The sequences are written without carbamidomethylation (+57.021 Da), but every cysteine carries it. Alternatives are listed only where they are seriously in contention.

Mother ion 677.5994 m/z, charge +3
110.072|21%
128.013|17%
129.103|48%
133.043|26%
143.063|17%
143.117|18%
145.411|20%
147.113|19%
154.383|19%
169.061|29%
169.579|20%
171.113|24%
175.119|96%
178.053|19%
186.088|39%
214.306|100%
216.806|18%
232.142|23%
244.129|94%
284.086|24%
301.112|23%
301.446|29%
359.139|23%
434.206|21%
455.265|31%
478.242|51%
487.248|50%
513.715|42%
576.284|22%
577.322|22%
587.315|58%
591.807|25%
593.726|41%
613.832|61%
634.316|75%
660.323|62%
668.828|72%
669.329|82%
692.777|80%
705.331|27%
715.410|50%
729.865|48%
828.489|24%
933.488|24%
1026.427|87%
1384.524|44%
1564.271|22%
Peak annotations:
175.119	y1+ +R
232.142	y2+ +G
1026.427	y9+
513.715	y9++
593.726	y10++ +C
1384.524	y12+ +PT
692.777	y12++
186.088	b2+ +GQ
301.112	b3+ +D
169.061	b2-NH3+
284.086	b3-NH3+
359.139	int PTC
110.072	imm(H)
133.043	imm(C(cam))
Possible peptides:
#1 GQDCSVPTCPGNCNDHGR [0.90]
PTMs: only the fixed ones
Formula: C76H119N29O31S3
Monoisotopic mass: 2029.7789 Da
Error: -1.2 ppm
Intensity explained: 32%
Bonds covered: 7 of 17
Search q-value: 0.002
Measured neutral mass: 2029.776 Da
Order not shown by the fragments: G1-Q2, C4-V6, P7-T8, P10-H16

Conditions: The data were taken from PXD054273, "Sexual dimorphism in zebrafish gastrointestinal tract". Biological source: Danio rerio. Recorded for this sample: material: gastrointestinal tract. Enzymatic digestion was performed using trypsin. Acquisition details: instrument Q Exactive HF, fragmentation HCD.